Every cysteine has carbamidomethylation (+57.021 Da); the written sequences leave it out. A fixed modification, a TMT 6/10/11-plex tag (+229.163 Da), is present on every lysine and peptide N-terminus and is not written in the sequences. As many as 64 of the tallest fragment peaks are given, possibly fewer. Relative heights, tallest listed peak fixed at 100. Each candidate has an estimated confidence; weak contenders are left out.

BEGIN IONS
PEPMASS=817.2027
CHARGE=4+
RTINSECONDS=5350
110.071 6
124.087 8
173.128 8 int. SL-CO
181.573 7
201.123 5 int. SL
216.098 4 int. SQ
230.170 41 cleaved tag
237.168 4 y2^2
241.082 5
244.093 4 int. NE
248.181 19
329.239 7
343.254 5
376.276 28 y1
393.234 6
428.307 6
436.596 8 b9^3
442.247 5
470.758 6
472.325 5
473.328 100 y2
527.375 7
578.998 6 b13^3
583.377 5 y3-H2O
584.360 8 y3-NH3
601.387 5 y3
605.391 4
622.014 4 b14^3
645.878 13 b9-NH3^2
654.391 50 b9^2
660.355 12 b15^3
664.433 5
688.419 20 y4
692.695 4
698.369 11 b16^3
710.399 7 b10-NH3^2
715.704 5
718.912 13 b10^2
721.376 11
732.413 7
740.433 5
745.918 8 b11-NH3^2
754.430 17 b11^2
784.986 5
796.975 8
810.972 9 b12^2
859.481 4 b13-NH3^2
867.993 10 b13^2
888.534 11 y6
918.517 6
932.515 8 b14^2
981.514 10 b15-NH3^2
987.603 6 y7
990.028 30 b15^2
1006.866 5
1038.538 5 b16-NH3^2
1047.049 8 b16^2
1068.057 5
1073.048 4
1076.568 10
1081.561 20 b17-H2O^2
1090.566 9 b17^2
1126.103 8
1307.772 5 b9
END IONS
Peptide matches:
  NRPNRLIVDEAINEDNSVVSLSQPK: confident
Elemental formula: C134[13C]8H239N39[15N]2O46 | Source protein: Transitional endoplasmic reticulum ATPase (Vcp, Q01853) | Organism: Mus musculus | Neutral mass: 3264.782 Da | Order not shown by the fragments: N1-D9, S20-L21

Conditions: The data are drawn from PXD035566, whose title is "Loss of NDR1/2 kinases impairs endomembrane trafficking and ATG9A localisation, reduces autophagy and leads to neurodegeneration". Species sampled: Mus musculus. Sample details: strain: C57BL/6J background; material: hippocampus; time: postnatal day 20; extract: total proteome (phospho-enrichment flow-through), high-pH reversed-phase fraction; tmt mix: 5 control and 5 Ndr1/2 double knockout hippocampi; fraction: high-pH fraction 4. Proteins were proteolysed with trypsin. Recorded with HCD fragmentation (instrument: Orbitrap Eclipse).